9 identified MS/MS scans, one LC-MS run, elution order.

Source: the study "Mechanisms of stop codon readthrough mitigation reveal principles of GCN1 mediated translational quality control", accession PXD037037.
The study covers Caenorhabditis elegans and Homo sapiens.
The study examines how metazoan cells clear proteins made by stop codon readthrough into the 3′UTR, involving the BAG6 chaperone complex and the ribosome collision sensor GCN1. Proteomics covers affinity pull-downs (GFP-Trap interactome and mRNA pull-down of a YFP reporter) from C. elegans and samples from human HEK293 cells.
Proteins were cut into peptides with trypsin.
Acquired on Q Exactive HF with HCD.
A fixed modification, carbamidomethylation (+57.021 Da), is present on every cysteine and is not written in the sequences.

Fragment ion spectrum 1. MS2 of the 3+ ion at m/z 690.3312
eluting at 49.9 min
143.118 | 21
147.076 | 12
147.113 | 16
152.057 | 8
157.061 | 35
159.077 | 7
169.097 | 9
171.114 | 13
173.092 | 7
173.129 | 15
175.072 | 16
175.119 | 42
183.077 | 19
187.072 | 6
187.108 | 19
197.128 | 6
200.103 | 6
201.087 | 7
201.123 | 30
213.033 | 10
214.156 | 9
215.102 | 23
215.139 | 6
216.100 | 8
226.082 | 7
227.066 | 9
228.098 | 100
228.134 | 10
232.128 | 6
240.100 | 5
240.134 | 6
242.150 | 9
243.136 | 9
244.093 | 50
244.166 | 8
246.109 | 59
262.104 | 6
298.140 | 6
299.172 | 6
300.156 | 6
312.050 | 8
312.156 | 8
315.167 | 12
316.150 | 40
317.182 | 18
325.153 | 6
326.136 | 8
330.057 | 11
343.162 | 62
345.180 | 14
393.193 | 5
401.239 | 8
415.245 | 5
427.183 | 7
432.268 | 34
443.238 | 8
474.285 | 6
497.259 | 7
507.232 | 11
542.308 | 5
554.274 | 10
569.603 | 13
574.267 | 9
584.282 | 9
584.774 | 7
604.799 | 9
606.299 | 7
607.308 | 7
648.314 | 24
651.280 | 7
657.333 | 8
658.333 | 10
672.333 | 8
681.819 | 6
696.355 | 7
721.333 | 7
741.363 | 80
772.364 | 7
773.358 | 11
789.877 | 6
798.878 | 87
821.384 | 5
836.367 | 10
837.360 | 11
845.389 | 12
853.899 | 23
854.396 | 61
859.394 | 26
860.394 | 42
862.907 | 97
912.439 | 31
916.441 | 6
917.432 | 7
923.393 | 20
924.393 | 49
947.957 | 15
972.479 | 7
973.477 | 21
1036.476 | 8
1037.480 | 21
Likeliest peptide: SSAVQDVSSTSSGESIDTRR
Conf.: 0.99
PTMs: none
Species: Caenorhabditis elegans
Precursor neutral mass: 2067.972 Da
Ion assignments: y1 at 175.119 | y3 at 432.268 | y10^2 at 554.274 | y11^2 at 604.799 | y12^2 at 648.314 | y14^2 at 741.363 | y15^2 at 798.878 | y16^2 at 862.907 | y17^2 at 912.439 | y18^2 at 947.957 | b2 at 175.072 | b3 at 246.109 | b4 at 345.180 | y3-17 at 415.245 | y8-17 at 916.441 | y15-18^2 at 789.877 | y16-18^2 at 853.899 | y16-17^2 at 854.396 | b2-18 at 157.061 | b3-18 at 228.098 | a2 at 147.076 | a4 at 317.182 | int(AV-28) at 143.118 | int(SA) at 159.077 | int(VS-18) at 169.097 | int(AV) at 171.114 | int(SI-28) at 173.129 | int(GE) at 187.072 | int(VS) at 187.108 | int(SI) at 201.123 | int(DV) at 215.102 | int(QD-28) at 216.100 | int(VQ) at 228.134 | int(QD) at 244.093 | int(SID-18) at 298.140 | int(AVQ) at 299.172 | int(SID) at 316.150 | int(VQD) at 343.162

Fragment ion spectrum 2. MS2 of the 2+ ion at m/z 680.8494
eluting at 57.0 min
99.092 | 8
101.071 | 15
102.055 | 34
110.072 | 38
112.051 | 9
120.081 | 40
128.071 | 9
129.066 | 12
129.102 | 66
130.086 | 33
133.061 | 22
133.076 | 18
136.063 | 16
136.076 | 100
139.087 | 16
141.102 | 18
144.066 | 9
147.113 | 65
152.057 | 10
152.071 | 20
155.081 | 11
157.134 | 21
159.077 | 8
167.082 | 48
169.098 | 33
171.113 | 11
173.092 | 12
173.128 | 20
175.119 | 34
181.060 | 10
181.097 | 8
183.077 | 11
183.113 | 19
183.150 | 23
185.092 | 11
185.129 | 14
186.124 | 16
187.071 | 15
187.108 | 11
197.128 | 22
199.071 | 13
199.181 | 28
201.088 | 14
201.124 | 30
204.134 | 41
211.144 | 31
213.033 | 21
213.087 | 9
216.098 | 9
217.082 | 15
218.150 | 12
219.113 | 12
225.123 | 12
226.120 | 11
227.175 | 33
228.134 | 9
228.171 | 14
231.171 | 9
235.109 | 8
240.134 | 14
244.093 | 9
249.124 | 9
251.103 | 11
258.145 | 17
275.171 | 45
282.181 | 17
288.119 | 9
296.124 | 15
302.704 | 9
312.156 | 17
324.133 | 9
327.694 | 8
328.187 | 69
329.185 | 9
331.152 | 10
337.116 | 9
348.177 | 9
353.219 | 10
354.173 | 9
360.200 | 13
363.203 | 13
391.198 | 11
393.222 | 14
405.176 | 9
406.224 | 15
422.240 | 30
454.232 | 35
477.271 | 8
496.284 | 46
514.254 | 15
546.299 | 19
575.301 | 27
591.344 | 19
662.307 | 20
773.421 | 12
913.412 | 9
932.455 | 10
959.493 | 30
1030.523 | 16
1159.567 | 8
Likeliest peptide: ISEAGENLSVGQR selected as M+1
Conf.: 0.90
PTMs: none
Species: Caenorhabditis elegans
Precursor neutral mass: 1359.684 Da (M+1 peak)
Ion assignments: y1 at 175.119 | y3 at 360.200 | y5 at 546.299 | y7 at 773.421 | y9 at 959.493 | y10 at 1030.523 | y11 at 1159.567 | b2 at 201.124 | b2-18 at 183.113 | b3-18 at 312.156 | a2 at 173.128 | immonium Q at 101.071 | immonium E at 102.055

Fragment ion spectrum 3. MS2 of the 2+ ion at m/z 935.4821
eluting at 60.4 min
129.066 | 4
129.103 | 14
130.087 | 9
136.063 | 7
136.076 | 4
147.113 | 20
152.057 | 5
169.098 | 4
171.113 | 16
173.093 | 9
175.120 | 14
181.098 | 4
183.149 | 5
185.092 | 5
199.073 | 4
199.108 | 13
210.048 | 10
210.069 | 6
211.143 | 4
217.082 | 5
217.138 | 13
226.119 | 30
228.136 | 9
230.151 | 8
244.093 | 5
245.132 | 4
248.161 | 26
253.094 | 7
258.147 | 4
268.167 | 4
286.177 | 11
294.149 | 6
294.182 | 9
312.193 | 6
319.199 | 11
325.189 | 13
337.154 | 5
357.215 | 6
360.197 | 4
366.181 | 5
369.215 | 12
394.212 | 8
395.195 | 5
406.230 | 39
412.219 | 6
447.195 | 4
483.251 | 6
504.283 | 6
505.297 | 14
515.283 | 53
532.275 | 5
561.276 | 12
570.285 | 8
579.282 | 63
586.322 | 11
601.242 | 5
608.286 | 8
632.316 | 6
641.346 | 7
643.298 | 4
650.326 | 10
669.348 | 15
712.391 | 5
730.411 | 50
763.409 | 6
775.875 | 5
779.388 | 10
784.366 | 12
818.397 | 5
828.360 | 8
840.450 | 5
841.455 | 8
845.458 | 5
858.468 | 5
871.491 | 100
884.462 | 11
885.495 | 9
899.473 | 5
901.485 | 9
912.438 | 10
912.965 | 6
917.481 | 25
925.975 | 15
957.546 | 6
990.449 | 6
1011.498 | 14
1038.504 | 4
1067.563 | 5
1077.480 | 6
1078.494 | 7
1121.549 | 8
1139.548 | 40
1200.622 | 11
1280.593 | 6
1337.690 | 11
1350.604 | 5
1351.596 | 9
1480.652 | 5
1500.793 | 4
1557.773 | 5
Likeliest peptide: TPIGYHDQVQPQVSATK selected as M+1
Conf.: 0.99
PTMs: none
Species: Caenorhabditis elegans
Precursor neutral mass: 1868.950 Da (M+1 peak)
Ion assignments: y1 at 147.113 | y2 at 248.161 | y3 at 319.199 | y4 at 406.230 | y5 at 505.297 | y7 at 730.411 | y8 at 858.468 | y9 at 957.546 | y11 at 1200.622 | y12 at 1337.690 | y14 at 1557.773 | y14^2 at 779.388 | y16^2 at 884.462 | b2 at 199.108 | b3 at 312.193 | b4 at 369.215 | b5 at 532.275 | b6 at 669.348 | b7 at 784.366 | b8 at 912.438 | b9 at 1011.498 | b10 at 1139.548 | b10^2 at 570.285 | b14^2 at 775.875 | y1-18 at 129.103 | y1-17 at 130.087 | y2-18 at 230.151 | y7-18 at 712.391 | y8-18 at 840.450 | y8-17 at 841.455 | b2-18 at 181.098 | b3-18 at 294.182 | b10-18 at 1121.549 | b10-18^2 at 561.276 | a2 at 171.113 | a5 at 504.283 | a6 at 641.346 | prec-18^2 at 925.975 | int(AT) at 173.093 | int(PI-28) at 183.149 | int(PI) at 211.143 | int(QP) at 226.119 | int(QV) at 228.136 | int(DQ) at 244.093 | int(HD) at 253.094 | int(VSA) at 258.147 | int(PIG) at 268.167 | int(VQP) at 325.189 | int(PQVS) at 412.219 | immonium Y at 136.076

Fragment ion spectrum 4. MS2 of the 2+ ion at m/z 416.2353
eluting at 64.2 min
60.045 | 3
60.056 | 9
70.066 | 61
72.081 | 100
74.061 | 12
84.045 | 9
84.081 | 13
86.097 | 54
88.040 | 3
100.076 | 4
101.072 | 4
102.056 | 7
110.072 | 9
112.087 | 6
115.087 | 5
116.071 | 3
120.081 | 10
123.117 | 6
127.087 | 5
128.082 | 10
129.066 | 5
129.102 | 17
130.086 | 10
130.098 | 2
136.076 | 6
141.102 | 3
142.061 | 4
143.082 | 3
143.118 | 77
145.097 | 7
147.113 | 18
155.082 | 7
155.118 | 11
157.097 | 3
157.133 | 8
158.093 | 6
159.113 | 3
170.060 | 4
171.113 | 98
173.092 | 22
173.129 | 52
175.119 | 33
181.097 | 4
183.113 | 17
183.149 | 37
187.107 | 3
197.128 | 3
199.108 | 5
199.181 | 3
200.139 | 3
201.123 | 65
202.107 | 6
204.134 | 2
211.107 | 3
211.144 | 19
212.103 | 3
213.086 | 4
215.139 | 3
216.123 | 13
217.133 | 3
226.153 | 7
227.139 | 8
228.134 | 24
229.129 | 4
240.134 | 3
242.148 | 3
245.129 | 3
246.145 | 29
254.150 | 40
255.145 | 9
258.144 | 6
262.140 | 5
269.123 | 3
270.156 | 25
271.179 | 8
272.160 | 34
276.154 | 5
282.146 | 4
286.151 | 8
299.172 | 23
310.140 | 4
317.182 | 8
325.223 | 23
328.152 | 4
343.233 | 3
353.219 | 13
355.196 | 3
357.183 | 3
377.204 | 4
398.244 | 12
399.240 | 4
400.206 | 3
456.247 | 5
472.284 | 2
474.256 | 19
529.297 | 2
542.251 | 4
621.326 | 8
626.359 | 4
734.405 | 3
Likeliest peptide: PLFPTEK
Conf.: 0.90
PTMs: none
Species: Caenorhabditis elegans
Precursor neutral mass: 830.456 Da
Ion assignments: y1 at 147.113 | y2 at 276.154 | y3 at 377.204 | y4 at 474.256 | y5 at 621.326 | y6 at 734.405 | b2 at 211.144 | y1-18 at 129.102 | y1-17 at 130.086 | y2-18 at 258.144 | y4-18 at 456.247 | a2 at 183.149 | immonium P at 70.066 | immonium T at 74.061 | immonium E-18 at 84.045 | immonium K-17 at 84.081 | immonium L/I at 86.097 | immonium E at 102.056 | immonium F at 120.081

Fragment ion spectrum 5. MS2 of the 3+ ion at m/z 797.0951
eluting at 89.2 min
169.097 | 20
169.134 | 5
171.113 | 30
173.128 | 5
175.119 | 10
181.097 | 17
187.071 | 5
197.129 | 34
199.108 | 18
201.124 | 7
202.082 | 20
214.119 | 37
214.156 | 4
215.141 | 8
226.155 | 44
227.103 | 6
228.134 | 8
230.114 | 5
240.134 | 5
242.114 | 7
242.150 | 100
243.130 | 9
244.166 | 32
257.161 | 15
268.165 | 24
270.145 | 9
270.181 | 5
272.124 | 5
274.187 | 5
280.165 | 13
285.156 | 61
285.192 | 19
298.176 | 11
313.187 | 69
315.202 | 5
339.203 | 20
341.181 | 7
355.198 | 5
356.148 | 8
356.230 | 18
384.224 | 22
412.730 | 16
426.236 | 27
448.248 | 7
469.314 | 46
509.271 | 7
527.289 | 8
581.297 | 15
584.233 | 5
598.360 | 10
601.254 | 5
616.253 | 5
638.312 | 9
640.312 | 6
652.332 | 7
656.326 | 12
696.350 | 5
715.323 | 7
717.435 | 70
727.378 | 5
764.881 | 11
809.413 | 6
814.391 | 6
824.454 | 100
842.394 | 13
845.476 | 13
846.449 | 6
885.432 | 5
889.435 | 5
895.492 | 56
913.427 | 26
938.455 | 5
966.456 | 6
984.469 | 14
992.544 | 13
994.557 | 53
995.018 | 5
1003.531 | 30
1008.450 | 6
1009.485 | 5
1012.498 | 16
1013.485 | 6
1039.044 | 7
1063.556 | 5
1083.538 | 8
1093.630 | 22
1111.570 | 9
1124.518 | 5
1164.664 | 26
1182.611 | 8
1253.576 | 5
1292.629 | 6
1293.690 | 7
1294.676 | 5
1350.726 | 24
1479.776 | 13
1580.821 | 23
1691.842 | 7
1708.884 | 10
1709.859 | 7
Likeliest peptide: AAVAAPTVQTEGEAVVAPEEPKPK
Conf.: 0.99
PTMs: none
Species: Caenorhabditis elegans
Precursor neutral mass: 2388.263 Da
Ion assignments: y2 at 244.166 | y4 at 469.314 | y5 at 598.360 | y7 at 824.454 | y7^2 at 412.730 | y8 at 895.492 | y8^2 at 448.248 | y9 at 994.557 | y10 at 1093.630 | y11 at 1164.664 | y13 at 1350.726 | y14 at 1479.776 | y15 at 1580.821 | y16 at 1708.884 | y19^2 at 1003.531 | y20^2 at 1039.044 | b3 at 242.150 | b4 at 313.187 | b5 at 384.224 | y2-18 at 226.155 | y6-18^2 at 355.198 | y16-17 at 1691.842 | y19-17^2 at 995.018 | a3 at 214.156 | a4 at 285.192 | a5 at 356.230 | int(AP) at 169.097 | int(AV) at 171.113 | int(TV-28) at 173.128 | int(PT-18) at 181.097 | int(EG) at 187.071 | int(PT) at 199.108 | int(TV) at 201.124 | int(PE) at 227.103 | int(VQ) at 228.134 | int(QT) at 230.114 | int(AAP) at 240.134 | int(VAP) at 268.165 | int(APT) at 270.145 | int(AVV) at 270.181 | int(PTV-18) at 280.165 | int(PTV) at 298.176 | int(VAAP) at 339.203 | int(AAPT) at 341.181 | int(PEE) at 356.148 | int(PTVQ) at 426.236 | int(PEEPK) at 581.297 | int(PTVQTE) at 656.326

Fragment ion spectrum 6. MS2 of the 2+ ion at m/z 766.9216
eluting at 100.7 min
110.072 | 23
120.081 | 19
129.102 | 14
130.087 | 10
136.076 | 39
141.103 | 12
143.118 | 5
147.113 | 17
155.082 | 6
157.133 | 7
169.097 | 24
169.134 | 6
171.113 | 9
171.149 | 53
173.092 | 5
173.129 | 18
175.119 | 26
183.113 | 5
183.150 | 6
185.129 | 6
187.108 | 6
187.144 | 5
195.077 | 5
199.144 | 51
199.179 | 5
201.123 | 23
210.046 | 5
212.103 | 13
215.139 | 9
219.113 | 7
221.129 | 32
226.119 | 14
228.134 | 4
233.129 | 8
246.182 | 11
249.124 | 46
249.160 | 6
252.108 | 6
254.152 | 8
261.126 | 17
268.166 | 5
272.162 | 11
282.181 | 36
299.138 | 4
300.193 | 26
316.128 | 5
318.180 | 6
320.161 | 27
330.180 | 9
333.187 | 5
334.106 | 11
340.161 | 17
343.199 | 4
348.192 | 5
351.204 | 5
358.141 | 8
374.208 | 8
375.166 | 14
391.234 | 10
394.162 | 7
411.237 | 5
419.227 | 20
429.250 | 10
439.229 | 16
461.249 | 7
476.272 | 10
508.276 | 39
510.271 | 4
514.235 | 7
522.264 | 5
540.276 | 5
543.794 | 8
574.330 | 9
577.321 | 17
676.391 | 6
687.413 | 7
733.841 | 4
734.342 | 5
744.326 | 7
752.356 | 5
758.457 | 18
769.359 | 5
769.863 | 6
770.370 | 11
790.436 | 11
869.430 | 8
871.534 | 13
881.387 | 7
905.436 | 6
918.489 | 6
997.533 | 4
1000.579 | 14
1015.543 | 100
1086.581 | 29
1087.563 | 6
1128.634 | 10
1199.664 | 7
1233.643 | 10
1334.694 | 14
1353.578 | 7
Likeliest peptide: VVTFAPQNVTTEVK
Conf.: 0.99
PTMs: none
Species: Caenorhabditis elegans
Precursor neutral mass: 1531.829 Da
Ion assignments: y1 at 147.113 | y2 at 246.182 | y4 at 476.272 | y5 at 577.321 | y6 at 676.391 | y7 at 790.436 | y8 at 918.489 | y9 at 1015.543 | y9^2 at 508.276 | y10 at 1086.581 | y10^2 at 543.794 | y11 at 1233.643 | y12 at 1334.694 | b2 at 199.144 | b3 at 300.193 | y1-18 at 129.102 | y1-17 at 130.087 | y9-18 at 997.533 | b3-18 at 282.181 | b4-18 at 429.250 | a2 at 171.149 | int(TFA) at 320.161 | int(VTF-18) at 330.180 | int(PQN) at 340.161 | int(VTF) at 348.192 | int(VTFA) at 419.227 | int(PQNV) at 439.229 | int(PQNVT) at 540.276 | immonium F at 120.081

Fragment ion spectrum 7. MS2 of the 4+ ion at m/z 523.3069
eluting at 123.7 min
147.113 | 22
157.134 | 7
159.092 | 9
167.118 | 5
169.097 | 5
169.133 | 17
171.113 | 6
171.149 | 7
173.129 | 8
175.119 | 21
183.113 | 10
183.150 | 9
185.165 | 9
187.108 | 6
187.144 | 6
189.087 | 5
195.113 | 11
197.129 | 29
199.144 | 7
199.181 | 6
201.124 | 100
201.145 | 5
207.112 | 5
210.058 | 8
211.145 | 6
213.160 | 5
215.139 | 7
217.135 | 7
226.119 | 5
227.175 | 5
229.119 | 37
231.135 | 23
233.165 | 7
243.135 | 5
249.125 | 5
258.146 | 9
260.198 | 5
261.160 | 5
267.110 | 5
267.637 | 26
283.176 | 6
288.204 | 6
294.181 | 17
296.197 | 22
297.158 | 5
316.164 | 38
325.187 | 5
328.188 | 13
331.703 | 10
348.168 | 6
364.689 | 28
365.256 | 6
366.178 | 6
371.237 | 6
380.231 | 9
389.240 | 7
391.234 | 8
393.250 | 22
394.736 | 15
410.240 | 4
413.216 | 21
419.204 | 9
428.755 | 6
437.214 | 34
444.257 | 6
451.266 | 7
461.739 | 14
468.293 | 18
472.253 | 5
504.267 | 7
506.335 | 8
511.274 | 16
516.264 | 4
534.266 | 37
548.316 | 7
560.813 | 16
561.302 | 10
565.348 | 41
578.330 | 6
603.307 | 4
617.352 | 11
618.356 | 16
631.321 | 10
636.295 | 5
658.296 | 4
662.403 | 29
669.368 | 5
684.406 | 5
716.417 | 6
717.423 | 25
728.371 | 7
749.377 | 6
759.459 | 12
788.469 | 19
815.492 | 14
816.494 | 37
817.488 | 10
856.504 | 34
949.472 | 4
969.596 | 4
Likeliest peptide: EHVAPPPPPVVIPPPPPPVR selected as M+1
Conf.: 0.99
PTMs: none
Species: Caenorhabditis elegans
Precursor neutral mass: 2089.198 Da (M+1 peak)
Ion assignments: y1 at 175.119 | y3 at 371.237 | y4 at 468.293 | y5 at 565.348 | y5^2 at 283.176 | y6 at 662.403 | y6^2 at 331.703 | y7 at 759.459 | y7^2 at 380.231 | y8 at 856.504 | y8^2 at 428.755 | y9 at 969.596 | b2 at 267.110 | b3 at 366.178 | b4 at 437.214 | b5 at 534.266 | b5^2 at 267.637 | b6 at 631.321 | b6^2 at 316.164 | b7 at 728.371 | b7^2 at 364.689 | b8^2 at 413.216 | b9^2 at 461.739 | b10^2 at 511.274 | b11^2 at 560.813 | b12^2 at 617.352 | y4-17 at 451.266 | y5-17 at 548.316 | b3-18 at 348.168 | b4-18 at 419.204 | int(PPV) at 294.181 | int(PVV) at 296.197 | int(PPPV) at 391.234 | int(PPVV) at 393.250 | int(PPVVI) at 506.335

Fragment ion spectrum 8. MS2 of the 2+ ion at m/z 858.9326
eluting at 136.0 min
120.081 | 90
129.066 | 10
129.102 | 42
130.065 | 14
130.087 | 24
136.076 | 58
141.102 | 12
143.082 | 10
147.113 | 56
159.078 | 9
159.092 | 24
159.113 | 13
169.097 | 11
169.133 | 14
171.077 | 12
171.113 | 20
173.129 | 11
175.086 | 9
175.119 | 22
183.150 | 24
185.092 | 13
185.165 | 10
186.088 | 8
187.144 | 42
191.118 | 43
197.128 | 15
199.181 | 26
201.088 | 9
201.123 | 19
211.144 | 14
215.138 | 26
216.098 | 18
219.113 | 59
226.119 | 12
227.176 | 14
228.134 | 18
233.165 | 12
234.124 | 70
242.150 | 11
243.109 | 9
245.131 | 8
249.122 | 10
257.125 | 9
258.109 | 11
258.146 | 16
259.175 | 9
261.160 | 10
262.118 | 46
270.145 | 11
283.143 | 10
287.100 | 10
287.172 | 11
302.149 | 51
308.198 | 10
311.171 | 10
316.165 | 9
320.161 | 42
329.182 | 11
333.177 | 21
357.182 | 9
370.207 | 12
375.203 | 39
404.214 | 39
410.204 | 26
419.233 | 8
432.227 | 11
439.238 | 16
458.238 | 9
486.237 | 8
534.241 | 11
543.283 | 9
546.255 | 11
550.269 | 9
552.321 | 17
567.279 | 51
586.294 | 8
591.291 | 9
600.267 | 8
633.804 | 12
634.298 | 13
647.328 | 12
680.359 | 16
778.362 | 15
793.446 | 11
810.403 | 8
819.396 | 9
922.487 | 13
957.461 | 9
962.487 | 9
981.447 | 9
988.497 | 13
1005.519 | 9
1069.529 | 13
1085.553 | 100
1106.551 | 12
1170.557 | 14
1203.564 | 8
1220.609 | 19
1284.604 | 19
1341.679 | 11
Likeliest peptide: AFTLNTM(ox)ELIYAGEK
Conf.: 0.99
PTMs: oxidation on M7
Species: Caenorhabditis elegans
Precursor neutral mass: 1715.851 Da
Ion assignments: y1 at 147.113 | y3 at 333.177 | y4 at 404.214 | y5 at 567.279 | y6 at 680.359 | y7 at 793.446 | y8 at 922.487 | y9 at 1069.529 | y11 at 1284.604 | b2 at 219.113 | b3 at 320.161 | y1-18 at 129.102 | y1-17 at 130.087 | y2-18 at 258.146 | y11-64 at 1220.609 | y11-18^2 at 633.804 | y11-17^2 at 634.298 | b3-18 at 302.149 | a2 at 191.118 | int(AGE) at 258.109 | int(TLN-18) at 311.171 | int(TLN) at 329.182 | immonium F at 120.081 | immonium Y at 136.076

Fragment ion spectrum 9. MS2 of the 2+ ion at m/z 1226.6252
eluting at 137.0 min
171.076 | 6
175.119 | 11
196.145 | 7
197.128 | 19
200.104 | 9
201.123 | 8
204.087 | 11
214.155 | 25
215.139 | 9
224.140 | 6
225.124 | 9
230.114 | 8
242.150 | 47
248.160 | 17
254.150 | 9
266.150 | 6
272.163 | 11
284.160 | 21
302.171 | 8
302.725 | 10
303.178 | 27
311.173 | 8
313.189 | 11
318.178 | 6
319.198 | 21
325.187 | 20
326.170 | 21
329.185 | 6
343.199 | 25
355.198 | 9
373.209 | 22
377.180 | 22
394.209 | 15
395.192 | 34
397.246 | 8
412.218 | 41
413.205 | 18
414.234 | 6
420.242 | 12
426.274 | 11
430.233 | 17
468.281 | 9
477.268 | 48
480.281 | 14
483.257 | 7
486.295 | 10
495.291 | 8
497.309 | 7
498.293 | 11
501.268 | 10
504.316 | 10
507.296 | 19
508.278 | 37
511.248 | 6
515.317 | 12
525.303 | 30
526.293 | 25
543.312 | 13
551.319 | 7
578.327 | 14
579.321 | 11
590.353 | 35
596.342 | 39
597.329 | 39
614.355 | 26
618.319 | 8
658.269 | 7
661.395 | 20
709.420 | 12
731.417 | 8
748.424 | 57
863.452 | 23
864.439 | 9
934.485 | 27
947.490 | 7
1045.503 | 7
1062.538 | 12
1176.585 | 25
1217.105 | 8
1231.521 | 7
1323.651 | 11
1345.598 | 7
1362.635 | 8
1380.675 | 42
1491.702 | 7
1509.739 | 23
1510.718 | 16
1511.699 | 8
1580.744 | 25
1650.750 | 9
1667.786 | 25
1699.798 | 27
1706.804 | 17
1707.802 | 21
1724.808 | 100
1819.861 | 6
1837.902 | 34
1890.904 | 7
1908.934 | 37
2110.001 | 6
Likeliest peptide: QLTSIAIGSAEGFNQADSALGTATK selected as M+1
Conf.: 0.99
PTMs: none
Species: Caenorhabditis elegans
Precursor neutral mass: 2451.236 Da (M+1 peak)
Ion assignments: y2 at 248.160 | y3 at 319.198 | y4 at 420.242 | y5 at 477.268 | y6 at 590.353 | y7 at 661.395 | y8 at 748.424 | y9 at 863.452 | y10 at 934.485 | y11 at 1062.538 | y12 at 1176.585 | y13 at 1323.651 | y14 at 1380.675 | y15 at 1509.739 | y16 at 1580.744 | y17 at 1667.786 | y18 at 1724.808 | y19 at 1837.902 | y20 at 1908.934 | b2 at 242.150 | b3 at 343.199 | b4 at 430.233 | b5 at 543.312 | b6 at 614.355 | y3-17 at 302.171 | y11-17 at 1045.503 | y15-18 at 1491.702 | y17-17 at 1650.750 | y18-18 at 1706.804 | y18-17 at 1707.802 | y19-18 at 1819.861 | y20-18 at 1890.904 | b2-18 at 224.140 | b2-17 at 225.124 | b3-18 at 325.187 | b3-17 at 326.170 | b4-18 at 412.218 | b4-17 at 413.205 | b5-18 at 525.303 | b5-17 at 526.293 | b6-18 at 596.342 | b6-17 at 597.329 | b7-18 at 709.420 | a2 at 214.155 | a5 at 515.317 | prec-18^2 at 1217.105 | int(LT-18) at 197.128 | int(QA) at 200.104 | int(SI) at 201.123 | int(LT) at 215.139 | int(GTA) at 230.114 | int(SIA-18) at 254.150 | int(SIA) at 272.163 | int(AIGS) at 329.185 | int(TSIA) at 373.209